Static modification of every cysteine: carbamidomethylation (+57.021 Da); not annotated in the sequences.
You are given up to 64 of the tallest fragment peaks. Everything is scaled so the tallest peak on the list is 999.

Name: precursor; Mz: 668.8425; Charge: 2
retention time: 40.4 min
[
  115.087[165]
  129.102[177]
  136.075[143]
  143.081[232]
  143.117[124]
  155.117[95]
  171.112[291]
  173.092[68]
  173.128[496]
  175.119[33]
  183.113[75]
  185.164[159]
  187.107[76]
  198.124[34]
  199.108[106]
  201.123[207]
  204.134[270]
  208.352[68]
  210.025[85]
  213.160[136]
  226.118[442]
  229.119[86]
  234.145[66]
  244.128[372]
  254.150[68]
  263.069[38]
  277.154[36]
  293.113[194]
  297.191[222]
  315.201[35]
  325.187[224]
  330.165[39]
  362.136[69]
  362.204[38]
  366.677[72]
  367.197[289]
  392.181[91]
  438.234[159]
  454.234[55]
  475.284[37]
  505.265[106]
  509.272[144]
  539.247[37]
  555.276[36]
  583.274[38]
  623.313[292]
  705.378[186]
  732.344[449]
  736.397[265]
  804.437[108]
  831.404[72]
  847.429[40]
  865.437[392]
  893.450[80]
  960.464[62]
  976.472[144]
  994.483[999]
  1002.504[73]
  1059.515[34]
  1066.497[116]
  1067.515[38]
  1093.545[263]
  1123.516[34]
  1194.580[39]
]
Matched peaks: no assignments
Top hit: no confident match
Observed mass: 1335.670 Da

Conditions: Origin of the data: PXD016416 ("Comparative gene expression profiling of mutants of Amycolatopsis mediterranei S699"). Biological source: Amycolatopsis mediterranei S699. Sample details: material: cells. Digestion enzyme: trypsin. The measurements were made on Q Exactive.